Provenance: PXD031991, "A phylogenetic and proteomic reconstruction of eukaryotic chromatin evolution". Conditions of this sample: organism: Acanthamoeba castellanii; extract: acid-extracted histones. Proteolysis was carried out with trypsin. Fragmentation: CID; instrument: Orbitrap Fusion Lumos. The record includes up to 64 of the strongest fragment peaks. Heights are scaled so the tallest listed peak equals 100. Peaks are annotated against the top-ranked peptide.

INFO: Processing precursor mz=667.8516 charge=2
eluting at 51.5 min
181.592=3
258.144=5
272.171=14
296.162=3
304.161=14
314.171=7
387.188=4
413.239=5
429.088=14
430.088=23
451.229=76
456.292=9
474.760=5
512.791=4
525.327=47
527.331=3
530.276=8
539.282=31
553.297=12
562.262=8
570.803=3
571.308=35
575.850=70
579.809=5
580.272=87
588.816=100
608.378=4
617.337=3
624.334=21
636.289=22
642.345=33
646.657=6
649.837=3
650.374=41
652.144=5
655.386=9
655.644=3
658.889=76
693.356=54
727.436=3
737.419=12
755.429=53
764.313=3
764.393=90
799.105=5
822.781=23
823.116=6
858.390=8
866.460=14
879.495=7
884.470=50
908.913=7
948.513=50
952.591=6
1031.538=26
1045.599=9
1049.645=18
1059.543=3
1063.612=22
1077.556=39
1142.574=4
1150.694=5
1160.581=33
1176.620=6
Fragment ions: 588.816 (y9 2+) | 764.393 (y6) | 580.272 (y4) | 451.229 (y3) | 693.356 (y5) | 755.429 (b7) | 884.470 (b8) | 948.513 (y7) | 1077.556 (y8) | 571.308 (b5) | 642.345 (b6) | 1160.581 (b10) | 539.282 (y8 2+) | 1031.538 (b9) | 624.334 (y10 2+) | 304.161 (y2) | 866.460 (b8-H2O) | 737.419 (b7-H2O) | 553.297 (b5-H2O) | 562.262 (y4-H2O) | 530.276 (y8-H2O 2+) | 314.171 (internal-EK(+56.03)) | 1176.620 (y9) | 579.809 (y9-H2O 2+) | 258.144 (b3) | 474.760 (y7 2+) | 413.239 (internal-VEK(+56.03)) | 387.188 (b4) | 1142.574 (b10-H2O) | 1059.543 (y8-H2O) | 727.436 (a7) | 296.162 (internal-EK(+56.03)-H2O)
Putative peptide: SAVEK(+56.03)ALEFER, 90%
Modifications: propionylation on K5
Elemental formula: C59H95N15O20
Monoisotopic mass: 1333.6878 Da
Error: +0.6 ppm
Matched intensity: 65%
Cleavages seen: 10 of 10
Precursor neutral mass: 1333.689 Da
Stretches of unproven order: none